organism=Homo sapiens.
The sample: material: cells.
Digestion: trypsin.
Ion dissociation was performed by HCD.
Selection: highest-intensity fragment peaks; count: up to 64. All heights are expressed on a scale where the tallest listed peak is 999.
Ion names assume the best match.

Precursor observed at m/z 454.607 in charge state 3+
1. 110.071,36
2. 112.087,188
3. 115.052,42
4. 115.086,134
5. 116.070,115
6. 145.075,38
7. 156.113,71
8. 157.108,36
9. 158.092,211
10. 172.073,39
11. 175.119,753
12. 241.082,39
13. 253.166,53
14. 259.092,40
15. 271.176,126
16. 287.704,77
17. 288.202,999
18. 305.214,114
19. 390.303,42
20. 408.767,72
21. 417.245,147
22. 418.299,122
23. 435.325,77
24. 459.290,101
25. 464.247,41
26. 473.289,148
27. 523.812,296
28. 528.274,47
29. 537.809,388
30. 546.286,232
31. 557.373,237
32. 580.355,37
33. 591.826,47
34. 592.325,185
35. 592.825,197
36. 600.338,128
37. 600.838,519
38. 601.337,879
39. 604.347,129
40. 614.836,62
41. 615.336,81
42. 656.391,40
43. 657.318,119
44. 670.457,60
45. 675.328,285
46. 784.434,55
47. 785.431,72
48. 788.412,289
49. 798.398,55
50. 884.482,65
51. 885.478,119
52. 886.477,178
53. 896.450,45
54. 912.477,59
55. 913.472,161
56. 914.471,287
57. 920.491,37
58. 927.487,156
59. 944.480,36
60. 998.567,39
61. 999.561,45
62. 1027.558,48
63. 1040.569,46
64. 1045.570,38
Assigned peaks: 112.087 is imm. R-NH3 | 157.108 is y1-H2O | 158.092 is y1-NH3 | 175.119 is y1 | 241.082 is int(EE-H2O) | 259.092 is int(EE) | 271.176 is y2-NH3 | 287.704 is b2++ | 288.202 is y2 | 305.214 is tag ion | 390.303 is a1 | 408.767 is b4++ | 417.245 is y3 | 418.299 is b1 | 464.247 is y7-NH3++ | 473.289 is b5++ | 528.274 is y4-H2O | 537.809 is b6++ | 546.286 is y4 | 557.373 is b2-NH3 | 657.318 is y5-H2O | 670.457 is b3-NH3 | 675.328 is y5 | 788.412 is y6 | 927.487 is y7-NH3
Top hit: (tmtpro)-LRIEEEIR 99%
Formula: C53[13C]7H105N15[15N]2O18
Calculated mass: 1360.7999 Da
Intensity explained: 51%